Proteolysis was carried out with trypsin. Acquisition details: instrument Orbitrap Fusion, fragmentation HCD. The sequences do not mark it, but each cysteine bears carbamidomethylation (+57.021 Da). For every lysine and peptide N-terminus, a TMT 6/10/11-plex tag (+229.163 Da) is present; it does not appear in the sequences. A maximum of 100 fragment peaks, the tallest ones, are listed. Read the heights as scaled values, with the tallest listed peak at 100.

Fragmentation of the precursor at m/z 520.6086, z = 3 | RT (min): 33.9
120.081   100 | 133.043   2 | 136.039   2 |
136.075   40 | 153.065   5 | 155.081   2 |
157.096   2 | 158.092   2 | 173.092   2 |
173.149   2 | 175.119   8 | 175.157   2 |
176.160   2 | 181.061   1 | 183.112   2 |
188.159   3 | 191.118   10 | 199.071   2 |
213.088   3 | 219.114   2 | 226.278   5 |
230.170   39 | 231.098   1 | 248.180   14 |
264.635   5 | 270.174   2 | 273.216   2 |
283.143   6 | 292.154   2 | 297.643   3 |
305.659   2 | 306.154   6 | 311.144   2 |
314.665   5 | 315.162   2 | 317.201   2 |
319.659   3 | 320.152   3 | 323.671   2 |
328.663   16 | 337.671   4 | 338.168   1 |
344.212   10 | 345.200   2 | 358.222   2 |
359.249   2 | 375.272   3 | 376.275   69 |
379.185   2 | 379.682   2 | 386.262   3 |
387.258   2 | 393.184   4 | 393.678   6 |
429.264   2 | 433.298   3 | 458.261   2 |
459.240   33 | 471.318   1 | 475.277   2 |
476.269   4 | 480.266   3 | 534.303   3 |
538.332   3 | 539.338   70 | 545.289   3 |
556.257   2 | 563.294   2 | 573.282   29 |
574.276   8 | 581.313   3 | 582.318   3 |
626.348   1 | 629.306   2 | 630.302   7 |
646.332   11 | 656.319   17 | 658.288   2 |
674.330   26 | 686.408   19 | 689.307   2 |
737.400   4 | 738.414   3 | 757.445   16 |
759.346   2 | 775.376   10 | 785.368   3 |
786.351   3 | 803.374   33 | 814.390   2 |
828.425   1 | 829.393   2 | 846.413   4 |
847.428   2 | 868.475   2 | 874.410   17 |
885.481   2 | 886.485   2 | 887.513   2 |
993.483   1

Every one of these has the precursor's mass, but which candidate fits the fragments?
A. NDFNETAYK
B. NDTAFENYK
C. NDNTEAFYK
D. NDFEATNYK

Answer: C

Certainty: 0.99
Marked peaks: 120.081 (imm F) | 136.075 (imm Y) | 191.118 (internal AF-CO) | 213.088 (internal TE-H2O) | 219.114 (internal AF) | 230.170 (intact tag) | 231.098 (internal TE) | 270.174 (y2++) | 344.212 (b1+) | 359.249 (y1-NH3+) | 376.275 (y1+) | 459.240 (b2+) | 539.338 (y2+) | 545.289 (a3+) | 556.257 (b3-NH3+) | 573.282 (b3+) | 646.332 (a4+) | 656.319 (b4-H2O+) | 674.330 (b4+) | 686.408 (y3+) | 757.445 (y4+) | 775.376 (a5+) | 785.368 (b5-H2O+) | 786.351 (b5-NH3+) | 803.374 (b5+) | 846.413 (a6+) | 868.475 (y5-H2O+) | 874.410 (b6+) | 886.485 (y5+)